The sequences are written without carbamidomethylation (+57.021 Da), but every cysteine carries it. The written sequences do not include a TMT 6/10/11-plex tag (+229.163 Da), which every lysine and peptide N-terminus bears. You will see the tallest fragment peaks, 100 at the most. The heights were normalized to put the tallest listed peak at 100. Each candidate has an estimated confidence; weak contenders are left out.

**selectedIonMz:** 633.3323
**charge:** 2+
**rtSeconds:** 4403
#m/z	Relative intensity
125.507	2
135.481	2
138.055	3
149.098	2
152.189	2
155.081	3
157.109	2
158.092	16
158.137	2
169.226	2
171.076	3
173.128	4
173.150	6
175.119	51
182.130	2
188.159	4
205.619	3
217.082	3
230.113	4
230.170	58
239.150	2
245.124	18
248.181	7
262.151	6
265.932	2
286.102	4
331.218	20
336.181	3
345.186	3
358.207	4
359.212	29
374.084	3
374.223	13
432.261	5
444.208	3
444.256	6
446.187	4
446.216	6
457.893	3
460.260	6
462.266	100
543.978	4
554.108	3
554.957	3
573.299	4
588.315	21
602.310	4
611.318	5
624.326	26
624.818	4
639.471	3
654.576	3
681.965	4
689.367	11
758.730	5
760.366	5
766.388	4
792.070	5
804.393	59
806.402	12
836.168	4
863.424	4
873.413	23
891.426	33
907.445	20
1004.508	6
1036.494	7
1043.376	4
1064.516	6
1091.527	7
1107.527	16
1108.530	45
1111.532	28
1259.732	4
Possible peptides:
#1 ETQTDSISR (near certain)
Mods: only the fixed ones; Molecular formula: C48[13C]4H89N14[15N]O21; Intensity explained: 68%; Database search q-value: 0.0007; Taxon: Homo sapiens; Residues whose order the peaks leave open: none
Peak annotations: 157.109 y1-H2O, 158.092 y1-NH3, 175.119 y1, 217.082 int. TD, 230.113 int. TQ, 230.170 whole tag, 245.124 y2-NH3, 262.151 y2, 331.218 a1, 358.207 y3-NH3, 359.212 b1, 432.261 a2, 444.256 y4-H2O, 446.187 int. TQTD, 460.260 b2, 462.266 y4, 588.315 b3, 624.326 prec-H2O++, 624.818 prec-NH3++, 689.367 b4, 804.393 b5, 806.402 y7, 863.424 a6, 873.413 b6-H2O, 891.426 b6, 907.445 y8, 1004.508 b7

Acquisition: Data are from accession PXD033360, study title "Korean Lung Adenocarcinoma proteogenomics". Source species: Homo sapiens. The sample: material: lung tissue; clinical group: never-smoker lung adenocarcinoma without EGFR or ALK alteration; extract: tryptic peptides, high-pH reversed-phase fraction, global proteome; fraction: 2. Digestion of the proteins employed trypsin. Data were collected with HCD fragmentation on Q Exactive.